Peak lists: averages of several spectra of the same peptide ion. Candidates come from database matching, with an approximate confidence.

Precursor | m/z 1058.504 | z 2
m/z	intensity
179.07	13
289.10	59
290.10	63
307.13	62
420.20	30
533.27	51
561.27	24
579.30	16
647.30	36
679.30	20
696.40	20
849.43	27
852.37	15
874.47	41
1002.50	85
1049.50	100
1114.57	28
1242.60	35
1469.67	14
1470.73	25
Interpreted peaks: 179.07 is y1 +C[Carbamidomethyl], 307.13 is y2 +Q, 420.20 is y3 +L, 533.27 is y4 +L, 647.30 is y5 +N, 874.47 is y7 +NL, 1002.50 is y8 +Q, 579.30 is b5, 852.37 is b8 +GTD, 1114.57 is b10 +YV, 1242.60 is b11 +Q, 1469.67 is b13 +NL, 289.10 is y2-H2O, 290.10 is y2-NH3, 561.27 is b5-H2O, 1049.50 is parent-H2O(2+)
Putative peptide: ISNTYGTDYVQNLNLLQC[Carbamidomethyl]
Confidence in the match: 99%
Close rivals: none found
Mods: carbamidomethylation on C18 | Protein: NADH-ubiquinone oxidoreductase chain 4L (Mt-nd4l, P05507) | Protein positions: 81-98 | Order taken from the database: I1-Y5, G6-D8, Y9-V10, N12-L13

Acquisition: Source species: Rattus norvegicus. The technique used to fragment the peptides was CID. Expect fragment mass errors of up to 0.5 m/z.